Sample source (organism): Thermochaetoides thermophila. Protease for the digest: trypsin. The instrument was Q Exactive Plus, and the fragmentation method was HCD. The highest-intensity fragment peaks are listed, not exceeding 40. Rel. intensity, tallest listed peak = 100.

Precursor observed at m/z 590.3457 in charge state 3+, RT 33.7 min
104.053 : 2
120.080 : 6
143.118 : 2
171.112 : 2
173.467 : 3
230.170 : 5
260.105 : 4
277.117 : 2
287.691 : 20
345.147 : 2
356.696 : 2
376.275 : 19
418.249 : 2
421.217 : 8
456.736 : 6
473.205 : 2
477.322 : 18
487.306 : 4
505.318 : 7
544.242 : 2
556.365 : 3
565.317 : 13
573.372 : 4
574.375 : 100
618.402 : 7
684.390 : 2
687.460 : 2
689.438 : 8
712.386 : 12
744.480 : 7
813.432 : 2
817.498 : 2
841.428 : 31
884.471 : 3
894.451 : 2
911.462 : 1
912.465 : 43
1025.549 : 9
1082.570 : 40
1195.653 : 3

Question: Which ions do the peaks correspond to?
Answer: 376.275 is y1 +K(tmt), 477.322 is y2 +T, 574.375 is y3 +P, 287.691 is y3^2, 687.460 is y4 +I, 744.480 is y5 +G, 418.249 is b2 +(tmt)-TS, 565.317 is b3 +F, 712.386 is b4 +F, 841.428 is b5 +Q(deam), 912.465 is b6 +A, 1025.549 is b7 +L, 1082.570 is b8 +G, 1195.653 is b9 +I, 556.365 is y3-18, 894.451 is b6-18, 684.390 is a4, 813.432 is a5, 884.471 is a6, 143.118 is LG-28 internal, 171.112 is LG internal, 277.117 is FQ(deam) internal, 120.080 is immonium F, 230.170 is intact tag

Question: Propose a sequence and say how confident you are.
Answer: (tmt)-TSFFQ(deam)ALGIPTK(tmt)
ID confidence: 99%

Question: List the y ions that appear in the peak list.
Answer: y1, y2, y3, y4 and y5.

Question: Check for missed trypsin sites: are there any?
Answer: None present.